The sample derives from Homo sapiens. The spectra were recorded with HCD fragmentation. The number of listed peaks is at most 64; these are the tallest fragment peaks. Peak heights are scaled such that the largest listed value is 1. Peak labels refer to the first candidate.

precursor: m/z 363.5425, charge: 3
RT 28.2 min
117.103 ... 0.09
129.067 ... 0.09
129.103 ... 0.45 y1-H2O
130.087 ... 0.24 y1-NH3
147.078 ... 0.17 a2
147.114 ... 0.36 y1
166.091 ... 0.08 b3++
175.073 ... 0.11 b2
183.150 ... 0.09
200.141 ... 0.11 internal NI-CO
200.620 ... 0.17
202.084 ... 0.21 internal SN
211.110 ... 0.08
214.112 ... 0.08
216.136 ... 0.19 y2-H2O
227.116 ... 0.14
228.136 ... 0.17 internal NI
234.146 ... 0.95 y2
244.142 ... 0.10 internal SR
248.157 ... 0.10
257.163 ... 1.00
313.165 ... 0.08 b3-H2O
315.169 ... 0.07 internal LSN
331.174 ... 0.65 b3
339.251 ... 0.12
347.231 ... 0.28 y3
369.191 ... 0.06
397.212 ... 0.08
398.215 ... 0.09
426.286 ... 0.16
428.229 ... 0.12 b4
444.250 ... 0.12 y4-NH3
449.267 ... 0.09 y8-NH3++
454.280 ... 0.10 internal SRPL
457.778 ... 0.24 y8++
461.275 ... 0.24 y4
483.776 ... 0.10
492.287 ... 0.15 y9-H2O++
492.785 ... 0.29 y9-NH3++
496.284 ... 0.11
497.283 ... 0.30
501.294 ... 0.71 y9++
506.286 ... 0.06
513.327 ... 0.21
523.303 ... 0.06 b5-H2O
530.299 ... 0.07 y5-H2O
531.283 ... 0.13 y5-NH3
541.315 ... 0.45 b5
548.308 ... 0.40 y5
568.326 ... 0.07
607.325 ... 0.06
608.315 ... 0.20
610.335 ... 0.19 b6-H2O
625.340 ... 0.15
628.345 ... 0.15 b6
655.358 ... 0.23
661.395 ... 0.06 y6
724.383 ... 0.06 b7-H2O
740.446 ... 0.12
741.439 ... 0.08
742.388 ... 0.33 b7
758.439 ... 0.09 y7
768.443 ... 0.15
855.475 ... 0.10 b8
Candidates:
- SSRPLSNISK | 0.99
Modifications: none
Elemental formula: C45H81N15O16
Calculated monoisotopic mass: 1087.5986 Da
Matched intensity: 67%
Bond coverage: 9 of 9
Source protein: G2 and S phase-expressed protein 1 (GTSE1, Q9NYZ3)
Protein positions: 363-372
Organism: Homo sapiens
Order not fixed by the main ion series: none